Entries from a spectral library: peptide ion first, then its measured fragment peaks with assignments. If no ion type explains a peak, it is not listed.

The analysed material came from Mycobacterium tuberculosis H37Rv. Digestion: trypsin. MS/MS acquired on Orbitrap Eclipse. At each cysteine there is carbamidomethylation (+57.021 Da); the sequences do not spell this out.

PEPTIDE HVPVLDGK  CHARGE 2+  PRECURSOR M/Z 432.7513
110.071 47 H immonium
129.102 65 y1-H2O
130.086 20 y1-NH3
147.113 22 y1
186.124 14 y2-H2O
204.134 32 y2
209.140 100 a2
237.135 54 b2
319.162 20 y3
414.232 23 y4-H2O
415.250 23 b4-H2O
425.240 20 internal PVLD
628.369 57 y6
Posterior probability: 98%